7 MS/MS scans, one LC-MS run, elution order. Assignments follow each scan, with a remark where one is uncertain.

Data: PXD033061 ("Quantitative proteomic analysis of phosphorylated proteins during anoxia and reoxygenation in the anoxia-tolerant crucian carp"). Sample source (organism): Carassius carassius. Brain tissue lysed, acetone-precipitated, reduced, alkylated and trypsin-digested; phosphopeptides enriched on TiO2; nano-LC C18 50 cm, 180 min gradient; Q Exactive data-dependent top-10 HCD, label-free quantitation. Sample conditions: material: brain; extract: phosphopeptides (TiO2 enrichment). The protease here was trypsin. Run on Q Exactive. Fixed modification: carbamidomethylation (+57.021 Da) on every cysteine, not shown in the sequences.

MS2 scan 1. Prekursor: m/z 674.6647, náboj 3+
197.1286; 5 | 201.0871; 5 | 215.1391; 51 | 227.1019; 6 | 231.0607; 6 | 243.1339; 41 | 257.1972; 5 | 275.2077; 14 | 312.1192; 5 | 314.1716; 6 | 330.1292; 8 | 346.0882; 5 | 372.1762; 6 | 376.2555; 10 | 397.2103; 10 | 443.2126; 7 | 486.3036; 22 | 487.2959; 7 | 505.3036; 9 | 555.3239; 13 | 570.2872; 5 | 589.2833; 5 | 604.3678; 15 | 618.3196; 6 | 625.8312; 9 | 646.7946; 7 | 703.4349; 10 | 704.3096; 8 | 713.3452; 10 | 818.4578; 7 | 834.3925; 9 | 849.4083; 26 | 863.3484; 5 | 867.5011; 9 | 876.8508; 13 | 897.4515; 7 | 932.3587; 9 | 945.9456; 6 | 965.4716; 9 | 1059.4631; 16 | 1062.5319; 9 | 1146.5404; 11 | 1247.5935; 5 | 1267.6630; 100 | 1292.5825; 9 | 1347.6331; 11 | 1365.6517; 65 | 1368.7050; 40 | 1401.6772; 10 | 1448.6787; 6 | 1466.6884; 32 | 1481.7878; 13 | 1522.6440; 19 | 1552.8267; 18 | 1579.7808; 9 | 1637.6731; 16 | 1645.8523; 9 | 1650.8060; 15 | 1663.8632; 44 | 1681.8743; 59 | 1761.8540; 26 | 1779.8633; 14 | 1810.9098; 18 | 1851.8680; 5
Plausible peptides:
- IEEALTPESSPSKS[+79.9663]PNKK	95%
Molecular formula: C83H141N22O34P
What each peak is:
197.1286; 5 <unassigned> | 201.0871; 5 <int EA> | 215.1391; 51 <a2> | 227.1019; 6 <int PE> | 231.0607; 6 <unassigned> | 243.1339; 41 <b2> | 257.1972; 5 <y2-H2O> | 275.2077; 14 <y2> | 312.1192; 5 <int EEA-H2O> | 314.1716; 6 <int EAL> | 330.1292; 8 <int EEA> | 346.0882; 5 <unassigned> | 372.1762; 6 <b3> | 376.2555; 10 <unassigned> | 397.2103; 10 <unassigned> | 443.2126; 7 <b4> | 486.3036; 22 <y4> | 487.2959; 7 <unassigned> | 505.3036; 9 <unassigned> | 555.3239; 13 <y5-H3PO4> | 570.2872; 5 <unassigned> | 589.2833; 5 <unassigned> | 604.3678; 15 <unassigned> | 618.3196; 6 <unassigned> | 625.8312; 9 <unassigned> | 646.7946; 7 <unassigned> | 703.4349; 10 <unassigned> | 704.3096; 8 <unassigned> | 713.3452; 10 <unassigned> | 818.4578; 7 <unassigned> | 834.3925; 9 <unassigned> | 849.4083; 26 <unassigned> | 863.3484; 5 <unassigned> | 867.5011; 9 <y8-H3PO4> | 876.8508; 13 <unassigned> | 897.4515; 7 <unassigned> | 932.3587; 9 <unassigned> | 945.9456; 6 <y17-H2O++> | 965.4716; 9 <y8> | 1059.4631; 16 <unassigned> | 1062.5319; 9 <unassigned> | 1146.5404; 11 <unassigned> | 1247.5935; 5 <unassigned> | 1267.6630; 100 <y12-H3PO4> | 1292.5825; 9 <unassigned> | 1347.6331; 11 <y12-H2O> | 1365.6517; 65 <y12> | 1368.7050; 40 <y13-H3PO4> | 1401.6772; 10 <unassigned> | 1448.6787; 6 <y13-H2O> | 1466.6884; 32 <y13> | 1481.7878; 13 <y14-H3PO4> | 1522.6440; 19 <unassigned> | 1552.8267; 18 <y15-H3PO4> | 1579.7808; 9 <y14> | 1637.6731; 16 <unassigned> | 1645.8523; 9 <unassigned> | 1650.8060; 15 <y15> | 1663.8632; 44 <unassigned> | 1681.8743; 59 <y16-H3PO4> | 1761.8540; 26 <y16-H2O> | 1779.8633; 14 <y16> | 1810.9098; 18 <y17-H3PO4> | 1851.8680; 5 <unassigned>

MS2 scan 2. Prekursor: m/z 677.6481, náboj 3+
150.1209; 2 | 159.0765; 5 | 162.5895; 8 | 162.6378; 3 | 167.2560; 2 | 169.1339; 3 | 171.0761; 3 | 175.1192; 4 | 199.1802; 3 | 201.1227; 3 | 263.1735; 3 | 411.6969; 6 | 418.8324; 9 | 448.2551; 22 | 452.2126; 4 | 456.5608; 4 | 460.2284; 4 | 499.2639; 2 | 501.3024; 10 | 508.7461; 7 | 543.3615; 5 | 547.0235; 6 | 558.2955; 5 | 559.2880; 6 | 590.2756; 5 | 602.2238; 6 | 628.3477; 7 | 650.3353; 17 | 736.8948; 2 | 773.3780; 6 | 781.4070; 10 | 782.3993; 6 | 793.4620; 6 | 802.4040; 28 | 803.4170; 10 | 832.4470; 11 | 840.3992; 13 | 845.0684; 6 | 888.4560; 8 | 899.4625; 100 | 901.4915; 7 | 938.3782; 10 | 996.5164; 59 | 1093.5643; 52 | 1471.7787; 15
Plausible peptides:
- SAGSS[+79.9663]PSRQPPPPEQPFGK	70%
- SAGS[+79.9663]SPSRQPPPPEQPFGK	20%
The doubt is over which residue is modified.
What each peak is for the first candidate:
150.1209; 2 <unassigned> | 159.0765; 5 <b2> | 162.5895; 8 <unassigned> | 162.6378; 3 <unassigned> | 167.2560; 2 <unassigned> | 169.1339; 3 <unassigned> | 171.0761; 3 <unassigned> | 175.1192; 4 <unassigned> | 199.1802; 3 <unassigned> | 201.1227; 3 <unassigned> | 263.1735; 3 <unassigned> | 411.6969; 6 <unassigned> | 418.8324; 9 <unassigned> | 448.2551; 22 <y4> | 452.2126; 4 <int PPEQ> | 456.5608; 4 <unassigned> | 460.2284; 4 <unassigned> | 499.2639; 2 <unassigned> | 501.3024; 10 <unassigned> | 508.7461; 7 <unassigned> | 543.3615; 5 <unassigned> | 547.0235; 6 <unassigned> | 558.2955; 5 <unassigned> | 559.2880; 6 <y5-NH3> | 590.2756; 5 <unassigned> | 602.2238; 6 <unassigned> | 628.3477; 7 <unassigned> | 650.3353; 17 <unassigned> | 736.8948; 2 <unassigned> | 773.3780; 6 <unassigned> | 781.4070; 10 <y14++> | 782.3993; 6 <unassigned> | 793.4620; 6 <unassigned> | 802.4040; 28 <y7> | 803.4170; 10 <unassigned> | 832.4470; 11 <unassigned> | 840.3992; 13 <b9-H3PO4> | 845.0684; 6 <unassigned> | 888.4560; 8 <unassigned> | 899.4625; 100 <y8> | 901.4915; 7 <unassigned> | 938.3782; 10 <b9> | 996.5164; 59 <y9> | 1093.5643; 52 <y10> | 1471.7787; 15 <unassigned>

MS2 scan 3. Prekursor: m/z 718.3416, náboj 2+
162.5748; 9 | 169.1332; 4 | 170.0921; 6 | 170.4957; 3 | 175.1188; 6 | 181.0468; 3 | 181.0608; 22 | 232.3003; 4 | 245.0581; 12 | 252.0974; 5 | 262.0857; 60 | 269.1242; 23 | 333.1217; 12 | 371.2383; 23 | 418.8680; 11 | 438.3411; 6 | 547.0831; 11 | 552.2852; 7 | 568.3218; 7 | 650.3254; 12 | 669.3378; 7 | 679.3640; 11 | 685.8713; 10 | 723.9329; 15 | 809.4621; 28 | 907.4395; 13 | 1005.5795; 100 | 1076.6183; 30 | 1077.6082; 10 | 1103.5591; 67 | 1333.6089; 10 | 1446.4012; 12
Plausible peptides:
- NM[+15.9949]APVLQQS[+79.9663]PVR	99%
Molecular formula: C57H99N18O21PS
What each peak is:
162.5748; 9 <unassigned> | 169.1332; 4 <unassigned> | 170.0921; 6 <unassigned> | 170.4957; 3 <unassigned> | 175.1188; 6 <y1> | 181.0468; 3 <unassigned> | 181.0608; 22 <unassigned> | 232.3003; 4 <unassigned> | 245.0581; 12 <b2-NH3> | 252.0974; 5 <unassigned> | 262.0857; 60 <b2> | 269.1242; 23 <b3-CH4SO> | 333.1217; 12 <b3> | 371.2383; 23 <y3> | 418.8680; 11 <unassigned> | 438.3411; 6 <unassigned> | 547.0831; 11 <unassigned> | 552.2852; 7 <y9++> | 568.3218; 7 <y5-H3PO4> | 650.3254; 12 <unassigned> | 669.3378; 7 <unassigned> | 679.3640; 11 <unassigned> | 685.8713; 10 <unassigned> | 723.9329; 15 <unassigned> | 809.4621; 28 <y7-H3PO4> | 907.4395; 13 <y7> | 1005.5795; 100 <y9-H3PO4> | 1076.6183; 30 <y10-H3PO4> | 1077.6082; 10 <unassigned> | 1103.5591; 67 <y9> | 1333.6089; 10 <unassigned> | 1446.4012; 12 <unassigned>

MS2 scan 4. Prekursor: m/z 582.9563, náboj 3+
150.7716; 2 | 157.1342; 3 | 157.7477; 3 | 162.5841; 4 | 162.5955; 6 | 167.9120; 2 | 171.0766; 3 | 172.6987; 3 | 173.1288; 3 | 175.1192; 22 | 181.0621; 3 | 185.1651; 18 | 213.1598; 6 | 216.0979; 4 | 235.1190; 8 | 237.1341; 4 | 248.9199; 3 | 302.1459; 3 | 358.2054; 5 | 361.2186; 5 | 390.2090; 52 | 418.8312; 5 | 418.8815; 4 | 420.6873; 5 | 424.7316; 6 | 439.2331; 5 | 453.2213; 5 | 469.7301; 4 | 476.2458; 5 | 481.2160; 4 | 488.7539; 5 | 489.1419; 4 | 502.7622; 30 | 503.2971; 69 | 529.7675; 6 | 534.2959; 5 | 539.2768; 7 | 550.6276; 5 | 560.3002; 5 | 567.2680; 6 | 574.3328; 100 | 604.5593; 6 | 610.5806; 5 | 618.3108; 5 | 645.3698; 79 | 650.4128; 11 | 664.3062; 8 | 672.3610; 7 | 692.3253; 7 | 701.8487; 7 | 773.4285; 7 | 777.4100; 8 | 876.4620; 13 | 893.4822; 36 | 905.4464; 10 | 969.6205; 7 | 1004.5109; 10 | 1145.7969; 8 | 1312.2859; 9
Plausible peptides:
- VLQHSIS[+79.9663]EQAALSQR	65%
- VLQHS[+79.9663]ISEQAALSQR	30%
The doubt is over which residue is modified.
What each peak is for the first candidate:
150.7716; 2 <unassigned> | 157.1342; 3 <unassigned> | 157.7477; 3 <unassigned> | 162.5841; 4 <unassigned> | 162.5955; 6 <unassigned> | 167.9120; 2 <unassigned> | 171.0766; 3 <unassigned> | 172.6987; 3 <unassigned> | 173.1288; 3 <unassigned> | 175.1192; 22 <y1> | 181.0621; 3 <unassigned> | 185.1651; 18 <a2> | 213.1598; 6 <b2> | 216.0979; 4 <int SQ> | 235.1190; 8 <unassigned> | 237.1341; 4 <unassigned> | 248.9199; 3 <unassigned> | 302.1459; 3 <unassigned> | 358.2054; 5 <unassigned> | 361.2186; 5 <unassigned> | 390.2090; 52 <y3> | 418.8312; 5 <unassigned> | 418.8815; 4 <unassigned> | 420.6873; 5 <unassigned> | 424.7316; 6 <unassigned> | 439.2331; 5 <unassigned> | 453.2213; 5 <unassigned> | 469.7301; 4 <unassigned> | 476.2458; 5 <unassigned> | 481.2160; 4 <unassigned> | 488.7539; 5 <unassigned> | 489.1419; 4 <unassigned> | 502.7622; 30 <b9-H3PO4++> | 503.2971; 69 <y4> | 529.7675; 6 <unassigned> | 534.2959; 5 <unassigned> | 539.2768; 7 <unassigned> | 550.6276; 5 <unassigned> | 560.3002; 5 <unassigned> | 567.2680; 6 <unassigned> | 574.3328; 100 <y5> | 604.5593; 6 <unassigned> | 610.5806; 5 <unassigned> | 618.3108; 5 <unassigned> | 645.3698; 79 <y6> | 650.4128; 11 <unassigned> | 664.3062; 8 <unassigned> | 672.3610; 7 <unassigned> | 692.3253; 7 <unassigned> | 701.8487; 7 <unassigned> | 773.4285; 7 <y7> | 777.4100; 8 <unassigned> | 876.4620; 13 <b8-H3PO4> | 893.4822; 36 <unassigned> | 905.4464; 10 <unassigned> | 969.6205; 7 <unassigned> | 1004.5109; 10 <b9-H3PO4> | 1145.7969; 8 <unassigned> | 1312.2859; 9 <unassigned>

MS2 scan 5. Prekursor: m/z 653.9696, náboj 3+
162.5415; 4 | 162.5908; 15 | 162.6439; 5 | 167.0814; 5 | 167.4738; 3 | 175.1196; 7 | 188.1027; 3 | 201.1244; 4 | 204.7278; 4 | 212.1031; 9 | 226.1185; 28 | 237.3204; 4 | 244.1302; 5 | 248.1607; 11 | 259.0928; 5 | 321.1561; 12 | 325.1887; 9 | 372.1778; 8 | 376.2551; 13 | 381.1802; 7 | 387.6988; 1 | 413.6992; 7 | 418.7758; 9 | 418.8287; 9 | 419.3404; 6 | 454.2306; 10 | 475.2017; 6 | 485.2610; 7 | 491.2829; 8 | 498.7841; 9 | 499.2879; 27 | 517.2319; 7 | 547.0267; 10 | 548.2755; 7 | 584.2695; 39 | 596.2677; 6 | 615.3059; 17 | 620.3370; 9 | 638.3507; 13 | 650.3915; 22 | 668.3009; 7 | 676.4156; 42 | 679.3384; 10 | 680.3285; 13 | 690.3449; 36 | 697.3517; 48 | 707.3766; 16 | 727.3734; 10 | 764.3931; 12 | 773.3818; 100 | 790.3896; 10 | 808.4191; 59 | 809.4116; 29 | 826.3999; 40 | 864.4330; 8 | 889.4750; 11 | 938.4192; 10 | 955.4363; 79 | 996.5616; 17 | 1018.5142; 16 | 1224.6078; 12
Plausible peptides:
- [+42.0106]-SDKPNLEEVTS[+79.9663]FDKTK	95%
Molecular formula: C81H131N20O34P
What each peak is:
162.5415; 4 <unassigned> | 162.5908; 15 <unassigned> | 162.6439; 5 <unassigned> | 167.0814; 5 <unassigned> | 167.4738; 3 <unassigned> | 175.1196; 7 <unassigned> | 188.1027; 3 <unassigned> | 201.1244; 4 <int VT> | 204.7278; 4 <unassigned> | 212.1031; 9 <int PN> | 226.1185; 28 <unassigned> | 237.3204; 4 <unassigned> | 244.1302; 5 <int DK> | 248.1607; 11 <y2> | 259.0928; 5 <int EE> | 321.1561; 12 <unassigned> | 325.1887; 9 <int PNL> | 372.1778; 8 <int LEE> | 376.2551; 13 <y3> | 381.1802; 7 <unassigned> | 387.6988; 1 <unassigned> | 413.6992; 7 <b7++> | 418.7758; 9 <unassigned> | 418.8287; 9 <unassigned> | 419.3404; 6 <unassigned> | 454.2306; 10 <int PNLE> | 475.2017; 6 <unassigned> | 485.2610; 7 <unassigned> | 491.2829; 8 <y4> | 498.7841; 9 <unassigned> | 499.2879; 27 <unassigned> | 517.2319; 7 <unassigned> | 547.0267; 10 <unassigned> | 548.2755; 7 <unassigned> | 584.2695; 39 <b5> | 596.2677; 6 <unassigned> | 615.3059; 17 <unassigned> | 620.3370; 9 <y5-H2O> | 638.3507; 13 <y5> | 650.3915; 22 <unassigned> | 668.3009; 7 <unassigned> | 676.4156; 42 <unassigned> | 679.3384; 10 <b6-H2O> | 680.3285; 13 <b6-NH3> | 690.3449; 36 <unassigned> | 697.3517; 48 <b6> | 707.3766; 16 <y6-H3PO4> | 727.3734; 10 <unassigned> | 764.3931; 12 <unassigned> | 773.3818; 100 <unassigned> | 790.3896; 10 <unassigned> | 808.4191; 59 <y7-H3PO4> | 809.4116; 29 <unassigned> | 826.3999; 40 <b7> | 864.4330; 8 <unassigned> | 889.4750; 11 <unassigned> | 938.4192; 10 <b8-NH3> | 955.4363; 79 <b8> | 996.5616; 17 <unassigned> | 1018.5142; 16 <unassigned> | 1224.6078; 12 <unassigned>

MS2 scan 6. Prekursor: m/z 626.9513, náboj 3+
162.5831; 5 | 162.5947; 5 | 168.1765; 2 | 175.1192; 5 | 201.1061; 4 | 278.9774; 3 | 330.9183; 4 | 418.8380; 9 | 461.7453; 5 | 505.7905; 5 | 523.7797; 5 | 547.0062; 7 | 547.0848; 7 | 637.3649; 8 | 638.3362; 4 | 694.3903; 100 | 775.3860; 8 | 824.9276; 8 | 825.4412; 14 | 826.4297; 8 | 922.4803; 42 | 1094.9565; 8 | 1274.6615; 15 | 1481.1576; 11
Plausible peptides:
- SKS[+79.9663]QSSGTNPMGFITTR	25%
- SKSQS[+79.9663]SGTNPMGFITTR	20%
- S[+79.9663]KSQSSGTNPMGFITTR	20%
- SKSQSS[+79.9663]GTNPMGFITTR	20%
- something else	15%
The doubt is over which residue is modified.
What each peak is for the first candidate:
162.5831; 5 <unassigned> | 162.5947; 5 <unassigned> | 168.1765; 2 <unassigned> | 175.1192; 5 <y1> | 201.1061; 4 <unassigned> | 278.9774; 3 <unassigned> | 330.9183; 4 <unassigned> | 418.8380; 9 <unassigned> | 461.7453; 5 <y8++> | 505.7905; 5 <unassigned> | 523.7797; 5 <unassigned> | 547.0062; 7 <unassigned> | 547.0848; 7 <unassigned> | 637.3649; 8 <y5> | 638.3362; 4 <unassigned> | 694.3903; 100 <y6> | 775.3860; 8 <unassigned> | 824.9276; 8 <unassigned> | 825.4412; 14 <y7> | 826.4297; 8 <unassigned> | 922.4803; 42 <y8> | 1094.9565; 8 <unassigned> | 1274.6615; 15 <unassigned> | 1481.1576; 11 <unassigned>

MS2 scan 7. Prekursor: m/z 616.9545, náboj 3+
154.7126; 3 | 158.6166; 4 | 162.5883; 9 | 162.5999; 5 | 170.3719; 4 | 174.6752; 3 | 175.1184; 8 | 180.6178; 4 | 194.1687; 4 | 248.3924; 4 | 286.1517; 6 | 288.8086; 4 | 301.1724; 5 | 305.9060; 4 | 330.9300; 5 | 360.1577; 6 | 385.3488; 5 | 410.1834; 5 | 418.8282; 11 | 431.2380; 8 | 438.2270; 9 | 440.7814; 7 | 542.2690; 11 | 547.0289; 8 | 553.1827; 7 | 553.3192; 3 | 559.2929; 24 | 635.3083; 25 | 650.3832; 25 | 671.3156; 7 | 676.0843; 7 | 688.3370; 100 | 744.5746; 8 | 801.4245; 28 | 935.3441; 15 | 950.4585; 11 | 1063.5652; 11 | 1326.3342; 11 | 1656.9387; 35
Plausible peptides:
- AAS[+79.9663]PPASASDLIEQQQR	55%
- AASPPAS[+79.9663]ASDLIEQQQR	25%
- AASPPASAS[+79.9663]DLIEQQQR	10%
The doubt is over which residue is modified.
What each peak is for the first candidate:
154.7126; 3 <unassigned> | 158.6166; 4 <unassigned> | 162.5883; 9 <unassigned> | 162.5999; 5 <unassigned> | 170.3719; 4 <unassigned> | 174.6752; 3 <unassigned> | 175.1184; 8 <y1> | 180.6178; 4 <unassigned> | 194.1687; 4 <unassigned> | 248.3924; 4 <unassigned> | 286.1517; 6 <y2-NH3> | 288.8086; 4 <unassigned> | 301.1724; 5 <unassigned> | 305.9060; 4 <unassigned> | 330.9300; 5 <unassigned> | 360.1577; 6 <unassigned> | 385.3488; 5 <unassigned> | 410.1834; 5 <unassigned> | 418.8282; 11 <unassigned> | 431.2380; 8 <y3> | 438.2270; 9 <unassigned> | 440.7814; 7 <unassigned> | 542.2690; 11 <y4-NH3> | 547.0289; 8 <unassigned> | 553.1827; 7 <unassigned> | 553.3192; 3 <unassigned> | 559.2929; 24 <y4> | 635.3083; 25 <b8-H3PO4> | 650.3832; 25 <unassigned> | 671.3156; 7 <y5-NH3> | 676.0843; 7 <unassigned> | 688.3370; 100 <y5> | 744.5746; 8 <unassigned> | 801.4245; 28 <y6> | 935.3441; 15 <b10> | 950.4585; 11 <b11-H3PO4> | 1063.5652; 11 <unassigned> | 1326.3342; 11 <unassigned> | 1656.9387; 35 <unassigned>